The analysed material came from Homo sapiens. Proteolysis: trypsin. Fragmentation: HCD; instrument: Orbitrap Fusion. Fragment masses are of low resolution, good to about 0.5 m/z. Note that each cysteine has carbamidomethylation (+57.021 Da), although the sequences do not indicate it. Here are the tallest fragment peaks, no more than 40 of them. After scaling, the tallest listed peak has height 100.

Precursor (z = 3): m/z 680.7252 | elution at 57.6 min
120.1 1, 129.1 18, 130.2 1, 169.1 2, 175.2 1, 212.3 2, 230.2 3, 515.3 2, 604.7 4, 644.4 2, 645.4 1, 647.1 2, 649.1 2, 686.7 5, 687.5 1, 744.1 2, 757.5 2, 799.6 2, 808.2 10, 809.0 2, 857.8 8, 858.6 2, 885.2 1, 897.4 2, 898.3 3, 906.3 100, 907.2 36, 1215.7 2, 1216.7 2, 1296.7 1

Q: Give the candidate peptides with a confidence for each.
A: TKPVQDRPTLFLEVIQR - 99%

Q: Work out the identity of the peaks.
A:
906.3 → y15(2+)
808.2 → y13(2+)
857.8 → y14(2+)
686.7 → y11(2+)
604.7 → y15(3+)
230.2 → b2
1215.7 → y10
644.4 → y5
1216.7 → y10 13C
757.5 → y6
645.4 → y5 13C
175.2 → y1
120.1 → imm F

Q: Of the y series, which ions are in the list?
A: y1, y5, y6, y10, y11, y13, y14 and y15.

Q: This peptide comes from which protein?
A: 4-hydroxyphenylpyruvate dioxygenase (HPD, P32754), residues 337 to 353.